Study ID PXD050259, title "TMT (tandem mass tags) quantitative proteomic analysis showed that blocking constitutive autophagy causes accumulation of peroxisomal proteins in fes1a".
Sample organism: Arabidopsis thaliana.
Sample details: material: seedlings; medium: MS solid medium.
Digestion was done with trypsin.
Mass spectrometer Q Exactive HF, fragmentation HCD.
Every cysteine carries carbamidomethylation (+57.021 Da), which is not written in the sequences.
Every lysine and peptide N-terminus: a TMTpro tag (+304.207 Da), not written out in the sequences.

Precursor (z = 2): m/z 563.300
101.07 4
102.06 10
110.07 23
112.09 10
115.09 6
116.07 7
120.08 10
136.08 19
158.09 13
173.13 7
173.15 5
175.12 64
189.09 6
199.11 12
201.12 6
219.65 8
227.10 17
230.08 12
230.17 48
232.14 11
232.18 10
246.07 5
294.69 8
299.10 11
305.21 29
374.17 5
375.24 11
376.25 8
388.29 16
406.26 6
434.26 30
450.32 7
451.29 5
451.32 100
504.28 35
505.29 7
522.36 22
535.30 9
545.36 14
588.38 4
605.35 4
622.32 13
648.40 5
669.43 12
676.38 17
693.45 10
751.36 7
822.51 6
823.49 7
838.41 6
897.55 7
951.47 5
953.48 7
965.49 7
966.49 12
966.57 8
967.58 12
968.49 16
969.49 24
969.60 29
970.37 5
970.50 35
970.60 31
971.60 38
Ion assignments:
175.12 → y(1)
375.24 → y(3)
504.28 → y(4)
376.25 → b(1)
622.32 → b(3)
751.36 → b(4)
951.47 → b(6)
158.09 → y(1)-NH3
102.06 → imm(E)
112.09 → imm(R-NH3)
305.21 → tag ion
Top candidate: AMDESIR
Certainty: good, 90%
Formula: C40[13C]7H81N11[15N]2O16S | Theoretical neutral mass: 1124.5820 Da | Intensity explained: 21% | Cleavages seen: 4 of 6